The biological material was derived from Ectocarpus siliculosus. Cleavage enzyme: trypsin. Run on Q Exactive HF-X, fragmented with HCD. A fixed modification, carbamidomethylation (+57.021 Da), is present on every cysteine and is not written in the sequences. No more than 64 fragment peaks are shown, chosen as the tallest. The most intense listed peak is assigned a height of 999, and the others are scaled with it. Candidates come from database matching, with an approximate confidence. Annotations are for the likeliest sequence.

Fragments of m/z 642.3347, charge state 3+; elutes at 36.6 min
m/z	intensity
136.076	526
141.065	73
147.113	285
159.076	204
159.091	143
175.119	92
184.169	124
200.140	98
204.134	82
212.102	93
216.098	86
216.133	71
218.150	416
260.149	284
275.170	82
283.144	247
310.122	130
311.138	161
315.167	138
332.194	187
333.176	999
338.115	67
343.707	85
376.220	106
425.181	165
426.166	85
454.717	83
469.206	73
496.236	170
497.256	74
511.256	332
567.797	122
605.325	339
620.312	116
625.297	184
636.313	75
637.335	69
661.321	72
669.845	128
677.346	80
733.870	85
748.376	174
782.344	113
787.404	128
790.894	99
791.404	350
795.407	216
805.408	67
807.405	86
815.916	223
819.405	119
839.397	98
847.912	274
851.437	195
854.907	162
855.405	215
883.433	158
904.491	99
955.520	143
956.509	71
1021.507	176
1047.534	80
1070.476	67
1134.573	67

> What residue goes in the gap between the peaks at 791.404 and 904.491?
Spacing 113.087 -> leucine or isoleucine (L/I), residue mass 113.084.

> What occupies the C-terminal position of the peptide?
Lysine, K.

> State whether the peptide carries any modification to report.
None to report.

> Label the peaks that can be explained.
y1 147.113
immonium W 159.091
y2 204.134
y3 275.170
y4 376.220
b9²⁺ 511.256
b10²⁺ 567.797
y6 605.325
b5-NH3 620.312
y12-NH3²⁺ 636.313
b5 637.335
y7 791.404
b7 795.407
y8 904.491
b9 1021.507

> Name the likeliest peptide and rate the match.
IHRETTGPELWTQTAGK 99%

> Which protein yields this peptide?
Cysteine synthase (CYS, D7G5F6), residues 179 to 195.

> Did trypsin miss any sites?
n = 1; after R3.

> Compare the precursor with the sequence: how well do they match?
With a calculated m/z of 642.3340, the error comes to +1.0 ppm.

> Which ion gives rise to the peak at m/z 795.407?
The signal at m/z 795.407 corresponds to b7, namely the first 7 residues (IHRETTG), charge 1+.